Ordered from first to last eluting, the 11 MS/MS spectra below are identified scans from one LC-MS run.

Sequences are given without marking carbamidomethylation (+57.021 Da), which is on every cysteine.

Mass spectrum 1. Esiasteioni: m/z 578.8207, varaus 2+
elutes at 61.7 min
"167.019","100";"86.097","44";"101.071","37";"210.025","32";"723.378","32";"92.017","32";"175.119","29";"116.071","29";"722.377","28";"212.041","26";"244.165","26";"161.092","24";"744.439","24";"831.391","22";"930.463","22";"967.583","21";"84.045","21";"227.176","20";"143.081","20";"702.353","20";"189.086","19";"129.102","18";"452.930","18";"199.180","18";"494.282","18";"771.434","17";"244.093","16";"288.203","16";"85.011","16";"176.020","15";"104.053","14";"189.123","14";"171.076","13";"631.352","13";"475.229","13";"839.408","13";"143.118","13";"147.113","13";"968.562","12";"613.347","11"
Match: ILVEGADGQVR - very likely
PTMs: none
What each peak is: 84.045 is imm E-18 | 86.097 is imm L/I | 101.071 is imm Q | 175.119 is y1 | 199.180 is a2 | 227.176 is b2 | 702.353 is y7 | 831.391 is y8 | 930.463 is y9

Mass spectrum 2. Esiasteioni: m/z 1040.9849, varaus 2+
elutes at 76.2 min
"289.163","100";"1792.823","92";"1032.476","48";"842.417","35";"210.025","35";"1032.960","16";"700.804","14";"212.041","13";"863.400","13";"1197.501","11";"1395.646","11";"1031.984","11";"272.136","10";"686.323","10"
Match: LGGQPVEWPCDRPQGDNR - very likely
PTMs: only the fixed ones
What each peak is: 272.136 is y2-17 | 289.163 is y2 | 686.323 is y6 | 700.804 is y11^2 | 842.417 is y7 | 863.400 is y14^2 | 1031.984 is precursor-18^2 | 1032.476 is precursor-17^2 | 1197.501 is y10-17 | 1395.646 is b12 | 1792.823 is b16

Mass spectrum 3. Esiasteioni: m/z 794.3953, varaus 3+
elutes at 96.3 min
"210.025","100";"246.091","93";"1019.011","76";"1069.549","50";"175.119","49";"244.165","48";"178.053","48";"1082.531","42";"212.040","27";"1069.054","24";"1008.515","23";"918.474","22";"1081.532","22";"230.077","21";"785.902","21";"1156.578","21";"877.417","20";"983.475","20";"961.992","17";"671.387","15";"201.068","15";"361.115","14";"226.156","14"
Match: MNVNSGAVDRVTFIGNYNANPK - very likely
PTMs: none
What each peak is: 226.156 is y2-18 | 244.165 is y2 | 246.091 is b2 | 877.417 is y8 | 918.474 is y17^2 | 961.992 is y18^2 | 1019.011 is y19^2

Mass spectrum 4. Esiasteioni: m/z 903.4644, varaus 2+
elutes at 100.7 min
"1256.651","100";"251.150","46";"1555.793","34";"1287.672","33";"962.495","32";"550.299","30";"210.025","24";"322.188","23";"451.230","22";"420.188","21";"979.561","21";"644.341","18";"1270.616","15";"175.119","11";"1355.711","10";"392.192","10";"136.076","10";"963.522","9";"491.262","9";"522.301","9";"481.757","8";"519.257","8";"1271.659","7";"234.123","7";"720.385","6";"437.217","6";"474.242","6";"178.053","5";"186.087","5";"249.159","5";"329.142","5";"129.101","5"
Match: AGGAYVPLDIEYPRER - very likely
PTMs: none
What each peak is: 136.076 is imm Y | 175.119 is y1 | 186.087 is b3 | 392.192 is a5 | 420.188 is b5 | 491.262 is a6 | 519.257 is b6 | 644.341 is y10^2 | 720.385 is y5 | 962.495 is y7 | 1287.672 is y10

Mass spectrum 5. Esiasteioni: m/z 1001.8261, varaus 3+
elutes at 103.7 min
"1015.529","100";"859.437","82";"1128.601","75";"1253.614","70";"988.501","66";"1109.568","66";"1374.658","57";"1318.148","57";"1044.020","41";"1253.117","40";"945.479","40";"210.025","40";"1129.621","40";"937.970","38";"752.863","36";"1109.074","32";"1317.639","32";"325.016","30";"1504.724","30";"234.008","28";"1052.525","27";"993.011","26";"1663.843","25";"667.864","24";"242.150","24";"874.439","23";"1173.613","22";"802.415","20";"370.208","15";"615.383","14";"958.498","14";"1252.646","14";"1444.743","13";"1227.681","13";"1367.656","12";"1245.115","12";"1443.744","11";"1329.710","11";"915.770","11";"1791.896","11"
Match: LGAQECQLQTGTLVHDCYAKDVIVER - very likely
PTMs: only the fixed ones
What each peak is: 242.150 is b3 | 370.208 is b4 | 615.383 is y5 | 752.863 is y12^2 | 937.970 is y16^2 | 988.501 is y17^2 | 1044.020 is y18-17^2 | 1052.525 is y18^2 | 1109.074 is y19^2 | 1109.568 is y19^2+i | 1252.646 is y10 | 1253.117 is y21^2 | 1253.614 is y21^2+i | 1317.639 is y22^2 | 1318.148 is y22^2+i | 1367.656 is y11 | 1504.724 is y12

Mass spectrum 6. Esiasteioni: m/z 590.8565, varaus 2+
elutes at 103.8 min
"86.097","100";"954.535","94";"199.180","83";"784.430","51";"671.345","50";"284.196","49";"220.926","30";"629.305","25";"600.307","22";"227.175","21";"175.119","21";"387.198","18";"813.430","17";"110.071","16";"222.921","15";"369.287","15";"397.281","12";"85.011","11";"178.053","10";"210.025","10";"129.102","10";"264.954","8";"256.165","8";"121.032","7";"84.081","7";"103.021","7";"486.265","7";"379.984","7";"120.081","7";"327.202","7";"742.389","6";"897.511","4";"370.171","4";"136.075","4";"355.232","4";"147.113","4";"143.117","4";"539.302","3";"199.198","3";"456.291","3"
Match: LIGLLANVPDR - near certain
PTMs: none
What each peak is: 86.097 is imm L/I | 175.119 is y1 | 199.180 is a2 | 227.175 is b2 | 284.196 is b3 | 355.232 is int. GLLA | 369.287 is a4 | 370.171 is y3-17 | 387.198 is y3 | 397.281 is b4 | 486.265 is y4 | 600.307 is y5 | 671.345 is y6 | 784.430 is y7 | 897.511 is y8 | 954.535 is y9

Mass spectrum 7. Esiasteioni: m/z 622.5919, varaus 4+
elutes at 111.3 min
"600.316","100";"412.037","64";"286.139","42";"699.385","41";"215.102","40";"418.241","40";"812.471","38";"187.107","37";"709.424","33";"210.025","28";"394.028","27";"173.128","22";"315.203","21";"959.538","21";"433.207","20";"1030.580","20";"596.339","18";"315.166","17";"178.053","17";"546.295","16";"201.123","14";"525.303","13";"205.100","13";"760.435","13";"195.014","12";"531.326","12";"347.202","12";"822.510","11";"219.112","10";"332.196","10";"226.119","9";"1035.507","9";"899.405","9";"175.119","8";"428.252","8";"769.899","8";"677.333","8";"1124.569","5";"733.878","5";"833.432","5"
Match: AIKDPALLQALASAPKPKDDEPQA - very likely
PTMs: none
What each peak is: 315.166 is y3 | 428.252 is b4 | 525.303 is b5 | 596.339 is b6 | 677.333 is y13^2 | 709.424 is b7 | 733.878 is y14^2 | 822.510 is b8 | 833.432 is y16^2 | 899.405 is y8 | 1124.569 is y10

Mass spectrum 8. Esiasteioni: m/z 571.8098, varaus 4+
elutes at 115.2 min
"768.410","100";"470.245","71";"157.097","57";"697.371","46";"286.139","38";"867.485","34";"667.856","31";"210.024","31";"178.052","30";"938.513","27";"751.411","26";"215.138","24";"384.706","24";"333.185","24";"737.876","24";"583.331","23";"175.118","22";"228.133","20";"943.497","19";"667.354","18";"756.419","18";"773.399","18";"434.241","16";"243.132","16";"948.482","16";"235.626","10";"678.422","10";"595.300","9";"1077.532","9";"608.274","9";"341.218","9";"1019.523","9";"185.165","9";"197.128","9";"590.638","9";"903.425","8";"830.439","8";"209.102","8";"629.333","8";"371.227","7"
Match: GVELVQLAHGNDLAVANIHASR - near certain
PTMs: none
What each peak is: 157.097 is b2 | 175.118 is y1 | 209.102 is int. AH | 215.138 is int. EL-28 | 228.133 is int. VQ | 235.626 is y4^2 | 243.132 is int. EL | 286.139 is b3 | 333.185 is y3 | 341.218 is int. LVQ | 384.706 is y7^2 | 434.241 is y8^2 | 470.245 is y4 | 583.331 is y5 | 629.333 is y18^3 | 697.371 is y6 | 737.876 is y14^2 | 768.410 is y7 | 773.399 is y15^2 | 867.485 is y8 | 938.513 is y9 | 943.497 is y18^2

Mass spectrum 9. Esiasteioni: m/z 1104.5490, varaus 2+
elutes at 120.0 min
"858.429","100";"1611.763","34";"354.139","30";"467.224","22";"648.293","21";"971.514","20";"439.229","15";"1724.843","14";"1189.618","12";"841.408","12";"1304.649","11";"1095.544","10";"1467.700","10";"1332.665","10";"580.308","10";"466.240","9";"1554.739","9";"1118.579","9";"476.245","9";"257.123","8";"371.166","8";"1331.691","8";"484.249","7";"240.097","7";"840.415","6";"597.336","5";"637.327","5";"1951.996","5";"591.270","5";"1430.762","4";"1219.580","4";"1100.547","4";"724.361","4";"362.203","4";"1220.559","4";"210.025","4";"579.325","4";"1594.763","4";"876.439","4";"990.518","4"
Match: QQNLLGSYDAFLPIGDNNTK - near certain
PTMs: none
What each peak is: 240.097 is b2-17 | 257.123 is b2 | 354.139 is b3-17 | 362.203 is y3 | 371.166 is b3 | 466.240 is b4-18 | 467.224 is b4-17 | 476.245 is y4 | 484.249 is b4 | 579.325 is b5-18 | 580.308 is b5-17 | 591.270 is y5 | 597.336 is b5 | 637.327 is b6-17 | 648.293 is y6 | 724.361 is b7-17 | 840.415 is y8-18 | 841.408 is y8-17 | 858.429 is y8 | 971.514 is y9 | 1095.544 is precursor-18^2 | 1118.579 is y10 | 1189.618 is y11 | 1219.580 is b11-18 | 1220.559 is b11-17 | 1304.649 is y12 | 1332.665 is b12-18 | 1467.700 is y13 | 1554.739 is y14 | 1611.763 is y15 | 1724.843 is y16

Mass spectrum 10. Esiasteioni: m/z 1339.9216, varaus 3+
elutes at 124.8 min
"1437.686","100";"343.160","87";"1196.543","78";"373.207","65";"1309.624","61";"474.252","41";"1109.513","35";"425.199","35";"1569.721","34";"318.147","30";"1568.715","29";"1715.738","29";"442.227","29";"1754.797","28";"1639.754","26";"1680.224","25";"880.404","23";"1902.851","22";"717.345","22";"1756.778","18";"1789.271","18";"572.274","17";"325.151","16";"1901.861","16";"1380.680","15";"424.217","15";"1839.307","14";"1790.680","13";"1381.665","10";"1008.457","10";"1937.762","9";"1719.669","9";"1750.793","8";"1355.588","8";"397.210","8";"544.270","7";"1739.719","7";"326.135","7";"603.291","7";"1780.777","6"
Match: QDVVFAGGGEEEHWSQSCLFDAMGALSTQYNETPEK - near certain
PTMs: only the fixed ones
What each peak is: 325.151 is b3-18 | 326.135 is b3-17 | 343.160 is b3 | 373.207 is y3 | 424.217 is b4-18 | 425.199 is b4-17 | 442.227 is b4 | 474.252 is y4 | 572.274 is b5-17 | 603.291 is y5 | 717.345 is b7 | 880.404 is y7 | 1008.457 is y8 | 1109.513 is y9 | 1196.543 is y10 | 1309.624 is y11 | 1355.588 is b13 | 1380.680 is y12 | 1437.686 is y13 | 1568.715 is y14 | 1569.721 is y14+i | 1639.754 is y15 | 1739.719 is b16-17 | 1754.797 is y16 | 1756.778 is b16 | 1901.861 is y17 | 1902.851 is y17+i

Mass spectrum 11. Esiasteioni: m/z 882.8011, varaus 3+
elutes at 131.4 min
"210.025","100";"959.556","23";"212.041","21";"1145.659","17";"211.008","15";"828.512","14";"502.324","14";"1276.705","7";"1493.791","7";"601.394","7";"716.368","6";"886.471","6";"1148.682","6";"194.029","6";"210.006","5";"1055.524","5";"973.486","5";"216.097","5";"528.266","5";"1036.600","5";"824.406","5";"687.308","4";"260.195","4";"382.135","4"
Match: ALTNEDIINAVSEMSVMQVVELIK - very likely
PTMs: none
What each peak is: 260.195 is y2 | 502.324 is y4 | 601.394 is y5 | 828.512 is y7 | 959.556 is y8 | 1055.524 is b10 | 1145.659 is y10 | 1276.705 is y11

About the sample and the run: The analysed material came from Pseudomonas aeruginosa PAO1. Experimental condition: strain: PAO1; material: cell lysate; medium: iron-starvation medium. For digestion, trypsin was used. Run on Q Exactive.